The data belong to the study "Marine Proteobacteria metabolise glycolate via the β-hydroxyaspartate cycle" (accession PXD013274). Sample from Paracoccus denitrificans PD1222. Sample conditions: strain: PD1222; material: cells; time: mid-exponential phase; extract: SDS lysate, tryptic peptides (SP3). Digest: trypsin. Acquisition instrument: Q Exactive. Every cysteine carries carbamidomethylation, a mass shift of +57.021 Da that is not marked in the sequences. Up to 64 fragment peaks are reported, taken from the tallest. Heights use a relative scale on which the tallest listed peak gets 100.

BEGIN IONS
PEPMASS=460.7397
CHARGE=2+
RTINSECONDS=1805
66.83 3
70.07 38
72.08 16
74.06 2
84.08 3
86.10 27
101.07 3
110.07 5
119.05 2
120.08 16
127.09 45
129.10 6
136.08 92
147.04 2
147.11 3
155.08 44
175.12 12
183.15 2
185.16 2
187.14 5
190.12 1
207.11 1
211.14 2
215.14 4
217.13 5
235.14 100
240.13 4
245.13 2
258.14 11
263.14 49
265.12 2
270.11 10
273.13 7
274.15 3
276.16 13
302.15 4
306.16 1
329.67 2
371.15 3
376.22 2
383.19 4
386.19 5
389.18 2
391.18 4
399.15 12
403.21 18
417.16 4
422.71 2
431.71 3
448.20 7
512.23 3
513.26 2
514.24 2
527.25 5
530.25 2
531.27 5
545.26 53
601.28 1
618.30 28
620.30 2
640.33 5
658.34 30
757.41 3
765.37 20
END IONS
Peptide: YVLPGDEK
Match probability: 0.99
Elemental formula: C42H65N9O14; Mass error: -0.3 ppm; Residues the ladder does not order: none
Peak annotations:
* 147.11 = y1
* 276.16 = y2
* 391.18 = y3
* 448.20 = y4
* 545.26 = y5
* 273.13 = y5(2+)
* 658.34 = y6
* 329.67 = y6(2+)
* 757.41 = y7
* 263.14 = b2
* 376.22 = b3
* 129.10 = y1-18
* 258.14 = y2-18
* 527.25 = y5-18
* 640.33 = y6-18
* 245.13 = b2-18
* 235.14 = a2
* 183.15 = int. LP-28
* 211.14 = int. LP
* 270.11 = int. PGD
* 383.19 = int. LPGD
* 399.15 = int. PGDE
* 70.07 = P immonium
* 72.08 = V immonium
* 84.08 = K-17 immonium
* 86.10 = L/I immonium
* 136.08 = Y immonium
Another precursor seems to contribute: GPFSQPMR (2+), giving b2 155.08, y1 175.12, b3 302.15, y2 306.16, b4 389.18, y3 403.21, y4 531.27, y5 618.30, y6 765.37